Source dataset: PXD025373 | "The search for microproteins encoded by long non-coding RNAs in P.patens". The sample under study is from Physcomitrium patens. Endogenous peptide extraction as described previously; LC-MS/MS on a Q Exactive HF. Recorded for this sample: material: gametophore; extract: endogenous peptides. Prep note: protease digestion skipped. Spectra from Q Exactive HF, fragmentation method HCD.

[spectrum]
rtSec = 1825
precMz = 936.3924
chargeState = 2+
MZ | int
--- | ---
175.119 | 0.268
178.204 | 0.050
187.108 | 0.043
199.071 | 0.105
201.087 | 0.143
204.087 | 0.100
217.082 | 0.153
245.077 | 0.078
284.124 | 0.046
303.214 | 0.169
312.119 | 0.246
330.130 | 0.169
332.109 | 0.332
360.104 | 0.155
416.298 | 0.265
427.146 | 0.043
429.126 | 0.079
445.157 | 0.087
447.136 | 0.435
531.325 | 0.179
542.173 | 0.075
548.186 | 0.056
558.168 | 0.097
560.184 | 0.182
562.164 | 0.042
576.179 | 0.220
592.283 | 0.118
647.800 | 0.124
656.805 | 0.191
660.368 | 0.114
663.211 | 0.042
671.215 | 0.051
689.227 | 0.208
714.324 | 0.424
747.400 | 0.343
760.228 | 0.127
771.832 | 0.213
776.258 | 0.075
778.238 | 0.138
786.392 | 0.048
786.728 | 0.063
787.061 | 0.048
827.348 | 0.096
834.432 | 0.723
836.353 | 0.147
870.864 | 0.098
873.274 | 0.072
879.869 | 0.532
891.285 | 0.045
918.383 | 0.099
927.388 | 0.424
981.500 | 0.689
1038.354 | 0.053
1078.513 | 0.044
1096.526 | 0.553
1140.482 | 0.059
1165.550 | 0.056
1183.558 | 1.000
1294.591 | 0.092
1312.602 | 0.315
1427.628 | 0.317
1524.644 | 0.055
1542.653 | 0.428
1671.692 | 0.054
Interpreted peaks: 175.12 = y1 | 199.07 = int(SE-18) | 201.09 = b2 | 217.08 = int(SE) | 245.08 = int(ED) | 303.21 = y2 | 312.12 = b3-18 | 330.13 = b3 | 332.11 = int(SED) | 360.10 = int(EDD) | 416.30 = y3 | 427.15 = b4-18 | 445.16 = b4 | 447.14 = int(SEDD) | 531.33 = y4 | 542.17 = b5-18 | 560.18 = b5 | 592.28 = y10^2 | 647.80 = y11-18^2 | 656.81 = y11^2 | 660.37 = y5 | 671.22 = b6-18 | 689.23 = b6 | 714.32 = y12^2 | 747.40 = y6 | 771.83 = y13^2 | 776.26 = b7 | 827.35 = y14-18^2 | 834.43 = y7 | 836.35 = y14^2 | 870.86 = y15-18^2 | 873.27 = b8-18 | 879.87 = y15^2 | 891.29 = b8 | 927.39 = precursor-18^2 | 981.50 = y8 | 1038.35 = b9 | 1078.51 = y9-18 | 1096.53 = y9 | 1165.55 = y10-18 | 1183.56 = y10 | 1294.59 = y11-18 | 1312.60 = y11 | 1427.63 = y12 | 1524.64 = y13-18 | 1542.65 = y13 | 1671.69 = y14
Proposed sequence: (ac)-ASEDDESDFSSEDIKR
Confidence: almost certain, 99%
PTMs: acetylation on the N-terminus
Molecular formula: C75H114N20O36
Precursor mass error: -0.1 ppm
Matched intensity: 89%
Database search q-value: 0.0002
Protein's organism: Physcomitrium patens
Measured neutral mass: 1870.770 Da
Residues the ladder does not order: none